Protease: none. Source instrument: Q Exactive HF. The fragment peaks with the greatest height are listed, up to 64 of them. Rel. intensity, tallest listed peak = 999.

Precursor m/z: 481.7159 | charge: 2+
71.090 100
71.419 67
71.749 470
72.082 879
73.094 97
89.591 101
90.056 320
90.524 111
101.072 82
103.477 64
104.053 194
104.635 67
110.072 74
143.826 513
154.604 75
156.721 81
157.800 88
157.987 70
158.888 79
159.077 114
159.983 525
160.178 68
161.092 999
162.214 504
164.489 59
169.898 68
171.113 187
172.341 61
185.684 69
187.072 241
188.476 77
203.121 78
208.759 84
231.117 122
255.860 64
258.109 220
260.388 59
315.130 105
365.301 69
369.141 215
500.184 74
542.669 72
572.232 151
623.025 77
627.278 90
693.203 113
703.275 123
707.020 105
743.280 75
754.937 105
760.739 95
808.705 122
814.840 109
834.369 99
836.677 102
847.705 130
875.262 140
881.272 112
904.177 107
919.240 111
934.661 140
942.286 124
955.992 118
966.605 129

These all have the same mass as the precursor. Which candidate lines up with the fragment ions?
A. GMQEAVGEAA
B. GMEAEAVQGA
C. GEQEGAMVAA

Choice C, GEQEGAMVAA. How many b and y ions does each candidate match? 2 for A, 1 for B and 6 for C.

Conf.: high, 99%
Marked peaks: 72.082 -> imm V, 90.056 -> y1, 101.072 -> imm Q, 104.053 -> imm M, 159.077 -> a2, 161.092 -> y2, 187.072 -> b2, 258.109 -> internal EGA, 315.130 -> b3, 572.232 -> b6, 703.275 -> b7